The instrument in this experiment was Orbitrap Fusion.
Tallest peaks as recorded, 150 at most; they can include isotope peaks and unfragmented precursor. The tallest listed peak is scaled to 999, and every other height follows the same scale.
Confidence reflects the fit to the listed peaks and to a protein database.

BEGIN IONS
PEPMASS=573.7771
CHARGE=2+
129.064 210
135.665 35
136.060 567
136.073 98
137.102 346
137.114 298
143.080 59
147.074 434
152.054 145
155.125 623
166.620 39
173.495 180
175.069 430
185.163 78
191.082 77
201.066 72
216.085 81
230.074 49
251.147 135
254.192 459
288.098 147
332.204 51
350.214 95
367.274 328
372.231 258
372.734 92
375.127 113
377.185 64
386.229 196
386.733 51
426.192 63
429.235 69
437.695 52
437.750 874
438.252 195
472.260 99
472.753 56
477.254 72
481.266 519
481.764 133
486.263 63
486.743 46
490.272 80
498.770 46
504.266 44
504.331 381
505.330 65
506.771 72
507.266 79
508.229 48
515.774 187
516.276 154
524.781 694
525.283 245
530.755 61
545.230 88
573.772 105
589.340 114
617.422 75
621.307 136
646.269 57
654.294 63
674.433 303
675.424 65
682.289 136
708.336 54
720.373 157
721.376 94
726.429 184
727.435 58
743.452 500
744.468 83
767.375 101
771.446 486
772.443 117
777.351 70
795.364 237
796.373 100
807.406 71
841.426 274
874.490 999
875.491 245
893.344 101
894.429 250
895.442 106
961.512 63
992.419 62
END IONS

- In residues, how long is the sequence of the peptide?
  A total of 10 residues.

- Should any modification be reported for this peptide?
  Yes, it has phosphorylation on S4 and a heavy SILAC label on K10.

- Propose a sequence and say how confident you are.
  SSMS(+79.97)GLHLVK(+8.01), probability 99%

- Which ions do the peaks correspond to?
  874.490 = y8-H3PO4, 437.750 = y8-H3PO4++, 524.781 = parent-H3PO4++, 155.125 = y1, 481.266 = y9-H3PO4++, 743.452 = y7-H3PO4, 254.192 = y2, 147.074 = a2, 175.069 = b2, 504.331 = y4, 367.274 = y3, 674.433 = y6, 137.114 = y1-H2O, 841.426 = y7, 372.231 = y7-H3PO4++, 894.429 = b9-H3PO4, 875.491 = y8-H3PO4 isotope, 525.283 = parent-H3PO4++ isotope, 795.364 = b8-H3PO4, 438.252 = y8-H3PO4++ isotope, 288.098 = b3-H2O, 682.289 = b7-H3PO4, 251.147 = internal-LH, 481.764 = y9-H3PO4++ isotope, 375.127 = b4-H3PO4, 895.442 = b9-H3PO4 isotope, 573.772 = parent++, 893.344 = b8, 796.373 = b8-H3PO4 isotope, 350.214 = internal-HLV, 372.734 = y7-H3PO4++ isotope, 545.230 = b6-H3PO4, 744.468 = y7-H3PO4 isotope, 617.422 = y5, 505.330 = y4 isotope, 961.512 = y9-H3PO4, 992.419 = b9, 486.743 = y8++

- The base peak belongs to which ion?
  m/z 874.490 = y8-H3PO4; the last 8 residues (MSGLHLVK), charge 1+ after loss of phosphoric acid.

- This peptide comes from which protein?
  Acetyl-CoA carboxylase 1 (ACACA, Q13085), residues 77 to 86.

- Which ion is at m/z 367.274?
  m/z 367.274, ion y3, the last 3 residues (LVK), charge 1+.